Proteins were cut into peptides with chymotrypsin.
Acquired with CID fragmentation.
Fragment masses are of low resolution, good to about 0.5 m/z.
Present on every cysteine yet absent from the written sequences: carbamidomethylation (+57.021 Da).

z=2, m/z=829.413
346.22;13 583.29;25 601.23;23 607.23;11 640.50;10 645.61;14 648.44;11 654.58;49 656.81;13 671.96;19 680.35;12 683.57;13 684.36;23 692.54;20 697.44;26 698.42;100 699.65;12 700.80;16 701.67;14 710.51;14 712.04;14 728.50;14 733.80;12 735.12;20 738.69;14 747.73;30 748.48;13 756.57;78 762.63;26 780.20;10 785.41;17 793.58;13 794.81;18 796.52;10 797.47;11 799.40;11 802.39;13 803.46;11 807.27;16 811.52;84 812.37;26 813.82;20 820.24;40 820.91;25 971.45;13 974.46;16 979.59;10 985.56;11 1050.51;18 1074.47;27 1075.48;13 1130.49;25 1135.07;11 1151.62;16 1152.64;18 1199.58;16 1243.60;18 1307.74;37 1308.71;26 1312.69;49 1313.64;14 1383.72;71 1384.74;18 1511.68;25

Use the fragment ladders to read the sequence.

For the precursor at m/z 829.413 in charge state 2+, the neutral mass is 1656.811 Da.

The y-ion series, read from the C-terminus, with a start of 19.018 (water plus a proton):
y ion 346.22: +327.20 = an open gap
y ion 802.39: +456.17 = an open gap
y ion 974.46: +172.07 = perhaps A + T, or D + G (order unknown)
y ion 1130.49: +156.03 = R
y ion 1243.60: +113.11 = L/I
From the last y ion up to MH+: 414.22 = an open gap

From a start of one proton (1.007), the b ions read from the N-terminal end:
b ion 684.36: +683.35 = an open gap
b ion 799.40: +115.04 = D
b ion 971.45: +172.05 = perhaps A + T, or D + G (order unknown)
b ion 1199.58: +228.13 = perhaps D + L/I, or E + V, or M + P, or N + N (order unknown)
b ion 1312.69: +113.11 = L/I
b ion 1383.72: +71.03 = A
b ion 1511.68: +127.96 = K/Q
Last b ion to MH+ minus water: 128.13 = K/Q

b 799.40 plus y 802.39 differs from the neutral mass plus two protons by 57.04 = G
b 971.45 plus y 802.39 differs from the neutral mass plus two protons by 115.01 = D

These singly charged ions give only part of the sequence: [414.22 Da]LRDGD[228.13 Da]LA(K/Q)(K/Q). I and L are not distinguished.

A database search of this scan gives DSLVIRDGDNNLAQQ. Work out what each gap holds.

414.22: DSLV, 414.211 by calculation
228.13: NN, 228.086 by calculation
Total: 1656.807 Da calculated, 1656.811 Da from the precursor.

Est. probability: 99%
Ion assignments:
- 346.22: y3
- 671.96: y12(2+)
- 684.36: b6
- 728.50: y13(2+)
- 756.57: b14(2+)
- 799.40: b7
- 802.39: y7
- 820.24: prec-H2O(2+)
- 971.45: b9
- 974.46: y9
- 1130.49: y10
- 1199.58: b11
- 1243.60: y11
- 1312.69: b12
- 1313.64: b12 13C
- 1383.72: b13
- 1384.74: b13 13C
- 1511.68: b14